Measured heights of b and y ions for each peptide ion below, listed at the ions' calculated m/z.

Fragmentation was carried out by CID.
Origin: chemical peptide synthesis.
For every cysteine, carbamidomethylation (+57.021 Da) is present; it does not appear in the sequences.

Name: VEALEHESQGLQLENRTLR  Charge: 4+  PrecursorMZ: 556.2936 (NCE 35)
175.119|2% y1
182.455|1% y4 3+
195.129|1% y3 2+
220.470|1% y5 3+
229.118|75% b2
263.484|1% y6 3+
288.203|1% y2
300.155|12% b3
301.179|2% y7 3+
330.201|8% y5 2+
340.174|4% b6 2+
381.560|2% y9 3+
389.251|1% y3
394.722|4% y6 2+
400.567|1% y10 3+
404.695|6% b7 2+
413.239|4% b4
443.253|4% y11 3+
448.211|7% b8 2+
451.264|11% y7 2+
472.264|1% y12 3+
512.241|10% b9 2+
515.278|31% y13 3+
515.294|31% y8 2+
540.751|5% b10 2+
542.282|3% b5
545.352|5% y4
571.836|9% y9 2+
597.293|2% b11 2+
600.346|39% y10 2+
603.978|35% y15 3+
611.974|1% b16 3+
641.673|100% y16 3+
645.657|1% b17 3+
659.395|32% y5
664.376|16% y11 2+
679.341|3% b6
683.352|1% b18 3+
707.892|15% y12 2+
717.865|2% b13 2+
772.413|21% y13 2+
782.386|2% b14 2+
788.437|1% y6
808.384|2% b7
839.408|1% b15 2+
840.942|8% y14 2+
895.416|2% b8
901.521|1% y7
905.464|6% y15 2+
917.458|1% b16 2+
962.006|1% y16 2+
1023.474|1% b9
1024.524|1% b18 2+
1080.496|2% b10
1193.580|1% b11

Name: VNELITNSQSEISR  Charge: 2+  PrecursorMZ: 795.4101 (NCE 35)
262.151|10% y2
343.161|13% b3
375.235|10% y3
456.245|18% b4
504.278|8% y4
511.249|3% y9 2+
569.329|27% b5
591.310|28% y5
624.333|6% y11 2+
670.377|9% b6
688.854|14% y12 2+
719.368|14% y6
784.420|28% b7
806.400|40% y7
871.452|5% b8
920.443|31% y8
999.511|11% b9
1021.491|100% y9
1086.543|5% b10
1134.575|32% y10
1215.585|8% b11
1247.659|12% y11
1328.669|13% b12
1376.702|4% y12
1415.701|3% b13

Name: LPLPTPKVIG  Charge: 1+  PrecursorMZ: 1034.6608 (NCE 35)
324.228|1% b3
416.287|1% y4
421.281|1% b4
513.340|48% y5
522.329|11% b5
614.387|2% y6
619.381|2% b6
711.440|71% y7
747.476|23% b7
824.524|23% y8
846.545|42% b8
921.577|14% y9
959.629|100% b9

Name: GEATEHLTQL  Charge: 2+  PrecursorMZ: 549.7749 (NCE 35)
187.071|6% b2
258.108|4% b3
260.160|14% y2
306.179|1% y5 2+
313.132|1% b6 2+
359.156|2% b4
361.208|8% y3
369.674|1% b7 2+
420.198|4% b8 2+
421.224|1% y7 2+
456.743|10% y8 2+
474.292|2% y4
484.228|100% b9 2+
488.199|1% b5
521.264|2% y9 2+
611.351|3% y5
625.258|3% b6
738.342|13% b7
740.394|4% y6
839.389|45% b8
841.441|7% y7
912.479|9% y8
967.448|13% b9